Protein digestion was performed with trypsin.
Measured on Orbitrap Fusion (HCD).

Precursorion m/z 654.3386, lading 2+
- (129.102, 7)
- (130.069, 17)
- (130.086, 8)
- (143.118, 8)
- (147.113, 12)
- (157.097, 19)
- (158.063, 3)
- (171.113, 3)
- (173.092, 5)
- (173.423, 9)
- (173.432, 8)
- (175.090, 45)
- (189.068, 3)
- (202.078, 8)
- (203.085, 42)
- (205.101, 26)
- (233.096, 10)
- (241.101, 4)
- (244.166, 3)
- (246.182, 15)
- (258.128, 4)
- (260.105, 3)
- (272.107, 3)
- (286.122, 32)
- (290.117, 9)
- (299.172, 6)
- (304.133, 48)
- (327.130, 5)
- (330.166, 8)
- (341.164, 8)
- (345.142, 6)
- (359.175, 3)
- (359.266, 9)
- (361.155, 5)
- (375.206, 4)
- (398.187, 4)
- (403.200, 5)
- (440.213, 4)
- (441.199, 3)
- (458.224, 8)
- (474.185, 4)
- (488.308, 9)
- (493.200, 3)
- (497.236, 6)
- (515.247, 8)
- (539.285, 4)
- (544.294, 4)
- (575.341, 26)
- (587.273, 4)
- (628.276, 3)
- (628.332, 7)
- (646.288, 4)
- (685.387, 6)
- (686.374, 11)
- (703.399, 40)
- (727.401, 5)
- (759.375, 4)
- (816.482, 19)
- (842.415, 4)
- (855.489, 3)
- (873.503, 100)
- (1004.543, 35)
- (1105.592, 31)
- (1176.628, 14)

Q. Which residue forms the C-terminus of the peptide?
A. That is lysine (K).

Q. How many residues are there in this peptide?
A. Peptide length = 12 residues.

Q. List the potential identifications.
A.
- MATMGIQSEIVK	99%

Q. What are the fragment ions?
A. y8 (873.503), b3 (304.133), a2 (175.090), b2 (203.085), y6 (703.399), y9 (1004.543), b3-H2O (286.122), y10 (1105.592), y5 (575.341), TM-CO internal (205.101), y7 (816.482), y2 (246.182), y11 (1176.628), y1 (147.113), y6-NH3 (686.374), TM internal (233.096), y3 (359.266), y4 (488.308), TMG internal (290.117), y1-NH3 (130.086), SEI internal (330.166), IQSE internal (458.224), GI-CO internal (143.118), y1-H2O (129.102), QSE internal (345.142), GIQ internal (299.172), y6-H2O (685.387), AT internal (173.092), ATMG internal (361.155), QSE-H2O internal (327.130), TMGI internal (403.200), y10-H2O++ (544.294), b5-H2O (474.185), b6-H2O (587.273), TMG-H2O internal (272.107), GI internal (171.113), y8-H2O (855.489), MG internal (189.068)

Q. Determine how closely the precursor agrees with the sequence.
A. Calculated m/z: 654.3385; error: +0.1 ppm.

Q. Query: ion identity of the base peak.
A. m/z 873.503: y8, the last 8 residues (GIQSEIVK), charge 1+.